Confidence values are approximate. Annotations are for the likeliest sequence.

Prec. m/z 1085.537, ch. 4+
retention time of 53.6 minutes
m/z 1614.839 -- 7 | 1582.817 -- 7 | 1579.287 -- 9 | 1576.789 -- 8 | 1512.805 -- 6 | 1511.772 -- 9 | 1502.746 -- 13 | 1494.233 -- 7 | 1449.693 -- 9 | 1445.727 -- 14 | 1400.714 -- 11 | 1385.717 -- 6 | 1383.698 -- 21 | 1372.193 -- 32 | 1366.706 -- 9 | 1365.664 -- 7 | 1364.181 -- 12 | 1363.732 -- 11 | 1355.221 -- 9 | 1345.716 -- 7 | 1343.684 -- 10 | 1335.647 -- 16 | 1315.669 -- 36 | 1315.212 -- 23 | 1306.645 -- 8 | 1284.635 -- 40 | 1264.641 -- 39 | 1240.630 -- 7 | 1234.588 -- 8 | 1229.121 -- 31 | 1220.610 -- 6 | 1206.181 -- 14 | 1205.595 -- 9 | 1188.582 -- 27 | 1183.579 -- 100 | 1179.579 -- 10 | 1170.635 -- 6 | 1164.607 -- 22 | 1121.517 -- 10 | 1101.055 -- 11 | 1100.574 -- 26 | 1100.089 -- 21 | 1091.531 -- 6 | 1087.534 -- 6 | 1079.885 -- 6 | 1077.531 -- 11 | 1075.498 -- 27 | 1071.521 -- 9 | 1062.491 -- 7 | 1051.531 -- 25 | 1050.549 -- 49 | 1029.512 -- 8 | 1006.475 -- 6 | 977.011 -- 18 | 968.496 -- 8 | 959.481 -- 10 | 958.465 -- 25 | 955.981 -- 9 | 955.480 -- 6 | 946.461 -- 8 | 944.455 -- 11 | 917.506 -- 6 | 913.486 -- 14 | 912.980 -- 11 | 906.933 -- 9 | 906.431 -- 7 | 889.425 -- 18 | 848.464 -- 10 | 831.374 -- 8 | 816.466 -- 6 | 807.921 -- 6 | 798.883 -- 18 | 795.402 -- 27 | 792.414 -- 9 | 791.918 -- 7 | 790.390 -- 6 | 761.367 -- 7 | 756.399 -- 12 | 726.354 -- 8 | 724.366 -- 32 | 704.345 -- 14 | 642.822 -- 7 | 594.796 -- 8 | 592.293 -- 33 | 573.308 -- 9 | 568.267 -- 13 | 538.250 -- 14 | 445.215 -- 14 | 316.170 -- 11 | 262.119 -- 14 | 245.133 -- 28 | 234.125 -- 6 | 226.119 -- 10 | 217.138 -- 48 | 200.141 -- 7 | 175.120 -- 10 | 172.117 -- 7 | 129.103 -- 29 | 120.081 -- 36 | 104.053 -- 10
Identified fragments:
ion	m/z
y1	175.120
y4	568.267
y6	724.366
y7	795.402
y8	958.465
y10	1183.579
y10²⁺	592.293
y11	1284.635
y11²⁺	642.822
y12	1383.698
y13	1511.772
y13²⁺	756.399
y14	1582.817
y14²⁺	791.918
y15²⁺	848.464
y16²⁺	912.980
y17²⁺	977.011
y18²⁺	1050.549
y19²⁺	1100.089
y20²⁺	1164.607
y21²⁺	1229.121
y22²⁺	1264.641
y24²⁺	1372.193
y25²⁺	1445.727
y26²⁺	1502.746
y36³⁺	1365.664
b2	245.133
b3	316.170
b4	445.215
b5	573.308
b6	704.345
b7	761.367
b8	889.425
b9	946.461
b10	1075.498
b10²⁺	538.250
b11	1188.582
b11²⁺	594.796
b12	1335.647
b13	1449.693
b14²⁺	798.883
b16²⁺	906.431
b18²⁺	1006.475
y17-NH3²⁺	968.496
y21-NH3²⁺	1220.610
y23-NH3²⁺	1306.645
y26-NH3²⁺	1494.233
b19-NH3²⁺	1062.491
a2	217.138
AK internal	200.141
PQ internal	226.119
FN-CO internal	234.125
FN internal	262.119
imm(M)	104.053
imm(F)	120.081
y14²⁺ M+1	792.414
b16²⁺ M+1	906.933
y16²⁺ M+1	913.486
Top hit: MLAEKMGQGELFNFNTAEEVFQEIAKVTPQYAGVTYER
Confidence: 99%
PTMs: none
Chemical formula: C194H296N48O61S2
Explained intensity: 70%
Bond coverage: 31 of 37
From protein: F420-dependent formate dehydrogenase 1 subunit alpha (fdhA1, Q6LXQ1)
Stretches of unproven order: M1-L2, N15-T16, P29-Q30, G33-V34, T35-E37

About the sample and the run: Species listed for the study: Nitratidesulfovibrio vulgaris str. Hildenborough and Methanococcus maripaludis S2. The sample: material: whole cells; medium: CCMA medium, anaerobic, 37 °C; time: stationary phase. The protease used was trypsin. Fragmentation: HCD; instrument: Orbitrap Exploris 480.